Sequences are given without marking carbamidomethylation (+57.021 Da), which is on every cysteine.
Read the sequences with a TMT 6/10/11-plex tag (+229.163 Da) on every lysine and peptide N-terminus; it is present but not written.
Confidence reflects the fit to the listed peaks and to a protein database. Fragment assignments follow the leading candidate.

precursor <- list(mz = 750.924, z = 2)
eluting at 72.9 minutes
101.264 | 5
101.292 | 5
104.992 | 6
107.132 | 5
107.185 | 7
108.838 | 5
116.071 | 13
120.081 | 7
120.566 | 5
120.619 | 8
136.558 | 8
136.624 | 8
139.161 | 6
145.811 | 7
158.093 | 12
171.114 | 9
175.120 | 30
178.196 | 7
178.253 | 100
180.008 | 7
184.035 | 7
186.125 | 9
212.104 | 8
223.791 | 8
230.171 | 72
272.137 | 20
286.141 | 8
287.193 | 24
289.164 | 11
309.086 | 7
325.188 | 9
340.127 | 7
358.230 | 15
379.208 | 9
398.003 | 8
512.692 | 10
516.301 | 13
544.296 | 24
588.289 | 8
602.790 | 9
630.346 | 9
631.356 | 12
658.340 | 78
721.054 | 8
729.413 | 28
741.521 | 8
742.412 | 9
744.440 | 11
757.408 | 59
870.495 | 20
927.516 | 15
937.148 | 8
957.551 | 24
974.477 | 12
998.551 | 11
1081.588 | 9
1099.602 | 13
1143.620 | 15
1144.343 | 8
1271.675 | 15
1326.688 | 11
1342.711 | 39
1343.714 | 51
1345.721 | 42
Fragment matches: 175.120 [y1 +R]; 289.164 [y2 +N]; 631.356 [y6]; 744.440 [y7 +I]; 957.551 [y9 +NV]; 1143.620 [y11 +GE]; 287.193 [b1 +G]; 358.230 [b2 +A]; 544.296 [b4 +GE]; 658.340 [b5 +N]; 757.408 [b6 +V]; 870.495 [b7 +I]; 927.516 [b8 +G]; 998.551 [b9 +A]; 1099.602 [b10 +T]; 158.093 [y1-NH3]; 272.137 [y2-NH3]; 1081.588 [b10-H2O]; 516.301 [a4]; 630.346 [a5]; 729.413 [a6]; 742.412 [precursor-NH3(2+)]; 230.171 [intact tag]
Top candidate: GAGENVIGATINR, 99%
Formula: C60[13C]4H110N19[15N]O21 | Theoretical neutral mass: 1499.8259 Da | Share of listed intensity explained: 50% | From protein: Copper-exporting P-type ATPase (Dhaf_3727, B8FRI3) | Organism: Desulfitobacterium hafniense | Observed mass: 1499.833 Da | Order not shown by the fragments: G3-E4

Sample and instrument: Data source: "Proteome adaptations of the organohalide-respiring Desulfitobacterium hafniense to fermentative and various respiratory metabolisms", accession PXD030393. Organism: Desulfitobacterium hafniense DCB-2. Experimental condition: strain: DCB-2; material: cells; extract: OFF-Gel peptide fraction; fraction: 06. For digestion, trypsin was used. Acquisition details: instrument Orbitrap Fusion Lumos, fragmentation HCD.